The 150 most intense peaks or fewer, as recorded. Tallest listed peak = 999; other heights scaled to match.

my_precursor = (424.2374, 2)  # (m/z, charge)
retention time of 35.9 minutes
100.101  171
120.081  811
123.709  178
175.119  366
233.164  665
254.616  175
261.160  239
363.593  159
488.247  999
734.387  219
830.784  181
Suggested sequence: IFVPTDR
ID confidence: secure
Modified residues: none; Elemental formula: C39H62N10O11; Calculated monoisotopic mass: 846.4600 Da; Precursor error: +0.3 ppm; Explained intensity: 79%; Bond coverage: 4 of 6; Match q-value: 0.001; Order taken from the database: P4-D6
Peak annotations:
  120.081 imm(F)
  175.119 y1
  233.164 a2
  261.160 b2
  488.247 y4
  734.387 y6

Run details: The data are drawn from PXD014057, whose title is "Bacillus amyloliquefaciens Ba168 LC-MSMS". The sample was sourced from Bacillus amyloliquefaciens. Conditions of this sample: strain: Ba168 (CGMCC 6462); material: culture supernatant proteins; medium: inorganic nitrogen medium (glucose, ammonium sulfate); time: 72 h; extract: ammonium sulfate precipitate, tryptic digest. Proteins were proteolysed with trypsin. Run on Q Exactive.